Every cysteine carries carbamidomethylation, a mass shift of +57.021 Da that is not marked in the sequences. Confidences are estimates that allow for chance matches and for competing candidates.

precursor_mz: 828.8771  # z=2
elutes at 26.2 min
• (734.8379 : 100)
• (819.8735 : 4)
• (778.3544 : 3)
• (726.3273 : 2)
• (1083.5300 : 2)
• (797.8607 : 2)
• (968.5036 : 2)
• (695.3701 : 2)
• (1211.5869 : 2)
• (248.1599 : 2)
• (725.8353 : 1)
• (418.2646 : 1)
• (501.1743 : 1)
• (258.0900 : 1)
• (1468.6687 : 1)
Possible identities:
- TSPCQDSSVNYGITK, 99%
Molecular formula: C68H109N19O27S | Theoretical neutral mass: 1655.7461 Da | Mass error: -3.9 ppm | Bond coverage: 8 of 14 | Order taken from the database: P3-C4, S7-V9, N10-Y11, G12-I13, T14-K15
Labelled peaks: 248.1599 y2+, 258.0900 PC internal, 418.2646 y4+, 501.1743 PCQD internal, 695.3701 y6+, 725.8353 y13-H2O++, 726.3273 y13-NH3++, 734.8379 y13++, 778.3544 y14++, 819.8735 prec-H2O++, 968.5036 y9+, 1083.5300 y10+, 1211.5869 y11+, 1468.6687 y13+

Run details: Conditions of this sample: run type: standard. Acquired with HCD fragmentation. The peptides are synthetic standards.